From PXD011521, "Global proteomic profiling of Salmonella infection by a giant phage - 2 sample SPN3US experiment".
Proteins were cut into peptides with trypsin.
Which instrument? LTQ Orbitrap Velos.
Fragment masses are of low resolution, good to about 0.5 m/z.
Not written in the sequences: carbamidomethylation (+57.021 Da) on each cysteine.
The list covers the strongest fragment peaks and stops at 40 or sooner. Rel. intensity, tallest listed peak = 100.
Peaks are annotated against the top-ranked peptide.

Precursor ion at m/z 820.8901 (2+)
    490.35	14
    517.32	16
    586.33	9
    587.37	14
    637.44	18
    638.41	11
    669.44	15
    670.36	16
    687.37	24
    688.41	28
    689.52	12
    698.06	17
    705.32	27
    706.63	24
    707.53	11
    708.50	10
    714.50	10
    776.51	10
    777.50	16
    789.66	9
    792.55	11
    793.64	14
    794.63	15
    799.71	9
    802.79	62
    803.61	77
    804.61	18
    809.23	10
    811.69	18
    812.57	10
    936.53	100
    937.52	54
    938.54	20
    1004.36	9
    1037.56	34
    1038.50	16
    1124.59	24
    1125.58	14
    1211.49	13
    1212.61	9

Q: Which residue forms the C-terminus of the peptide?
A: Lysine, K.

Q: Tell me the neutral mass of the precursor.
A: Neutral mass = 2 × (m/z − 1.00728) = 1639.766 Da.

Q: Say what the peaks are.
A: y4 at 490.35; y5 at 637.44; y8 at 936.53; y9 at 1037.56; y10 at 1124.59; b5 at 517.32; b7 at 705.32; b10 at 1004.36; b6-H2O at 586.33; b6-NH3 at 587.37; b7-H2O at 687.37; b7-NH3 at 688.41; b7-NH3 iso1 at 689.52; y8 iso1 at 937.52; y9 iso1 at 1038.50; y10 iso1 at 1125.58

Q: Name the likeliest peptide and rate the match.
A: DLSNSSTPMAFETLK (very high)

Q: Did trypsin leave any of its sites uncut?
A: No.

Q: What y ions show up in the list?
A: y4, y5, y8, y9 and y10.

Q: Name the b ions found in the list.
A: b5, b7 and b10.